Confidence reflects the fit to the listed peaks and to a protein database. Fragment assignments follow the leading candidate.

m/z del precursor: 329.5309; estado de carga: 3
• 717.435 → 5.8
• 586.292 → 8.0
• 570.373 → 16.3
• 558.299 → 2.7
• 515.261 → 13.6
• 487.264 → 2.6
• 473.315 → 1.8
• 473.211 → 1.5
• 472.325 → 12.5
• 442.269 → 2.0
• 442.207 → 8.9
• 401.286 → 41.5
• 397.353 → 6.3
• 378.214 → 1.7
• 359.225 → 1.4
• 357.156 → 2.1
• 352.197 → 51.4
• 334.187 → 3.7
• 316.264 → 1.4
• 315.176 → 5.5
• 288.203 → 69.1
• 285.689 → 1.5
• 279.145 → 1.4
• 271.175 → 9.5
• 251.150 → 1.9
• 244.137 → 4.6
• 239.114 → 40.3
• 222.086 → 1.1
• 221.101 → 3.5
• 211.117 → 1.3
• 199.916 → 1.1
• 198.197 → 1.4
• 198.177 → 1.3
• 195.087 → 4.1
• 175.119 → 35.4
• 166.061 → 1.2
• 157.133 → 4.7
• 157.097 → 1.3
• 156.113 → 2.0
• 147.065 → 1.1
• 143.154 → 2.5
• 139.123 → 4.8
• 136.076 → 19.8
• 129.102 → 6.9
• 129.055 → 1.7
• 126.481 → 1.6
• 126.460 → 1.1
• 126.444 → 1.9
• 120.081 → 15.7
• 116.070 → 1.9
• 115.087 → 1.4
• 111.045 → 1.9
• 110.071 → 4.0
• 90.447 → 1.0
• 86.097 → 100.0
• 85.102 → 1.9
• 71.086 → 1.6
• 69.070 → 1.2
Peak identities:
* 86.10 = L/I immonium
* 110.07 = H immonium
* 136.08 = Y immonium
* 175.12 = y1+
* 211.12 = a2+
* 221.10 = b2-H2O+
* 239.11 = b2+
* 251.15 = int. HL
* 271.18 = y2-NH3+
* 288.20 = y2+
* 334.19 = b3-H2O+
* 352.20 = b3+
* 401.29 = y3+
* 472.33 = y4+
* 487.26 = a4+
* 515.26 = b4+
* 558.30 = a5+
* 586.29 = b5+
Peptide: THLYALLR
ID confidence: secure, 99%
Error: -0.0 ppm
Matched intensity: 77%
Bonds covered: 6 of 7
Observed mass: 985.571 Da
Residues whose order the peaks leave open: T1-H2

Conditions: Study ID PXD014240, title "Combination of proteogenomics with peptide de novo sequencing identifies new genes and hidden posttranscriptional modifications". The sample comes from Sordaria macrospora. Sample details: strain: R19027 (wild type); genotype: wild type; genome: PRJNA391581; material: mycelium; time: 7 days; medium: BMM liquid medium; method: trypsin digestion, pH 8. Digested with trypsin.